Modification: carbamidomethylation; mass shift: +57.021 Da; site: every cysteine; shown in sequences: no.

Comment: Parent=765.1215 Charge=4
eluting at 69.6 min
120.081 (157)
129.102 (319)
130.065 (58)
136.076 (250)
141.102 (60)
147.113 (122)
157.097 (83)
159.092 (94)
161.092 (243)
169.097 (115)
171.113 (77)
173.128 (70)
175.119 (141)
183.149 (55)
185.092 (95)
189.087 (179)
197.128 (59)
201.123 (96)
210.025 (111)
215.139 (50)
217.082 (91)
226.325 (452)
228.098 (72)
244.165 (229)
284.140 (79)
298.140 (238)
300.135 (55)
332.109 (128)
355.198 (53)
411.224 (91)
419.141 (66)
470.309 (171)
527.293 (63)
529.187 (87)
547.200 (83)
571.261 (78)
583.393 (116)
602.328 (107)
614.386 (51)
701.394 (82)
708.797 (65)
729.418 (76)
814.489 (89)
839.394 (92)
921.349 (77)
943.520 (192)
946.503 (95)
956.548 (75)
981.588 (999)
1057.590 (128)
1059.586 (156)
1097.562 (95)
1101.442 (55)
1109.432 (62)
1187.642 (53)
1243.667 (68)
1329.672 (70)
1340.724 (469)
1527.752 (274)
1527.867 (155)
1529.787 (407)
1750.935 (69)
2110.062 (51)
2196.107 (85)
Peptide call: TSGPDECHGPAPTPAELPWTNIDLKEPK
Posterior probability: 0.90
Modified residues: only the fixed ones
Elemental formula: C134H205N35O45S
Bonds covered: 11 of 27
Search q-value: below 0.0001
Protein match: Tectonin beta-propeller repeat-containing protein 1 (Tecpr1, Q3ZBA0)
Order not fixed by the main ion series: T1-S2, G3-A11, P12-T13, P14-L17, N21-I22, L24-E26
Fragment matches:
1340.72,y11+
129.10,y1-H2O+
161.09,a2+
298.14,internal PAE
244.17,y2+
189.09,b2+
1057.59,y9+
147.11,y1+
159.09,imm(W)
411.22,internal PAEL
729.42,y6+
956.55,y8+
228.10,b3-H2O+
1750.94,y15+
1243.67,y10+
1109.43,b11+
355.20,y3-H2O+
614.39,y5+

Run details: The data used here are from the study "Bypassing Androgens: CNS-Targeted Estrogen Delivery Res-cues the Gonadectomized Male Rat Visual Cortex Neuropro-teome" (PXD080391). Species sampled: Rattus norvegicus. Sample conditions: strain: Brown Norway; material: visual cortex. enzyme=trypsin. The measurements were made on Orbitrap Exploris 480.